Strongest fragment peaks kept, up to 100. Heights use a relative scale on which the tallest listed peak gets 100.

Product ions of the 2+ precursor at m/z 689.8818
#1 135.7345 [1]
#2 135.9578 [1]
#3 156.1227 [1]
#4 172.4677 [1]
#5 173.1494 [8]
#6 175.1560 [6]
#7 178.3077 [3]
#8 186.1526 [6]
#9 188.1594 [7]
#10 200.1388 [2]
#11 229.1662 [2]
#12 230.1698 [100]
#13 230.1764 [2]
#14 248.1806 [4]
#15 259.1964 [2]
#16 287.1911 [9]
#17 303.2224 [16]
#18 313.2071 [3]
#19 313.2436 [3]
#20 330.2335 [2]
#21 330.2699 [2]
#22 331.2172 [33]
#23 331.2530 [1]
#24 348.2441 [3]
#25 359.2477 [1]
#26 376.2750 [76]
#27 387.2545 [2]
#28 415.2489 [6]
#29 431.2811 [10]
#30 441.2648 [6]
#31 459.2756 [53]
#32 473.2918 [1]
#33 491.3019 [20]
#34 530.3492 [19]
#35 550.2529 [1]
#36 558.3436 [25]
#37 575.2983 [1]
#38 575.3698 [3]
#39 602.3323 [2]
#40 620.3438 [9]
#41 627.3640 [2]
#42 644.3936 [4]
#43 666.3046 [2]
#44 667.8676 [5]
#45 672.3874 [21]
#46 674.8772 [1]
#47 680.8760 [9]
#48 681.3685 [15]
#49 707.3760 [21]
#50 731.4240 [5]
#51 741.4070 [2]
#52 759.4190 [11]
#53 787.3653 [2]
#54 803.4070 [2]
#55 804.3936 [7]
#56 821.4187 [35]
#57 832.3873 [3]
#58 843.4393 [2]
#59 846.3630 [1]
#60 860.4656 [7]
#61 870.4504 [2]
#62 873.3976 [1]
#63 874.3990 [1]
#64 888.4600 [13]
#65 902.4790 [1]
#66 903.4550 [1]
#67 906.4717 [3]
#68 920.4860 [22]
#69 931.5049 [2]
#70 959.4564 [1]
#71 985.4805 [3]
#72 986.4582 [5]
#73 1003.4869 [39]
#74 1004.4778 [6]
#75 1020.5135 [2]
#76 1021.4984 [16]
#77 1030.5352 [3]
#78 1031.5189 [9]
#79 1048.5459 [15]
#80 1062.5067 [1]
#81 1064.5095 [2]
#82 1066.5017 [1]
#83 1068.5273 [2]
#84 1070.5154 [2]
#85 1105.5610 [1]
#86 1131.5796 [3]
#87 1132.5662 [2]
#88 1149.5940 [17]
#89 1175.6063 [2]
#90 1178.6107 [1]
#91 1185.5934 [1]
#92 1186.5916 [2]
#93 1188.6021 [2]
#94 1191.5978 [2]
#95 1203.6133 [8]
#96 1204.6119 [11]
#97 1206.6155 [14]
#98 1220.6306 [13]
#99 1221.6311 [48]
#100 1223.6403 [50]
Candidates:
  [+229.1629]-TQVNSEDK[+229.1629] - 0.99
Calculated monoisotopic mass: 1377.7506 Da; Precursor mass error: -1.1 ppm; Matched intensity: 66%; Bonds covered: 7 of 7; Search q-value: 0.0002; Neutral mass: 1377.749 Da; Residues the ladder does not order: none
Fragment matches: intact tag = 230.1698, a1 = 303.2224, b1 = 331.2172, y1-NH3 = 359.2477, y1 = 376.2750, a2 = 431.2811, b2-H2O = 441.2648, b2 = 459.2756, y2-H2O = 473.2918, y2 = 491.3019, a3 = 530.3492, b3 = 558.3436, y3-H2O = 602.3323, y3 = 620.3438, a4 = 644.3936, b4 = 672.3874, precursor-H2O++ = 680.8760, precursor-NH3++ = 681.3685, y4 = 707.3760, a5 = 731.4240, b5-H2O = 741.4070, b5 = 759.4190, y5-H2O = 803.4070, y5-NH3 = 804.3936, y5 = 821.4187, a6 = 860.4656, b6-H2O = 870.4504, b6 = 888.4600, y6-H2O = 902.4790, y6-NH3 = 903.4550, y6 = 920.4860, b7-H2O = 985.4805, b7-NH3 = 986.4582, b7 = 1003.4869, y7-H2O = 1030.5352, y7-NH3 = 1031.5189, y7 = 1048.5459

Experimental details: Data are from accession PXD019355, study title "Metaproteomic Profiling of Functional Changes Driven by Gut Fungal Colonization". Species sampled: Mus musculus. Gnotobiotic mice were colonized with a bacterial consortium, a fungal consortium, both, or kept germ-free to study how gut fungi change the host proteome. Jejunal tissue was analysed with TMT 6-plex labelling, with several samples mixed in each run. Experimental condition: material: jejunal tissue. Digestion enzyme: trypsin. Mass spectrometer Orbitrap Fusion Lumos, fragmentation HCD.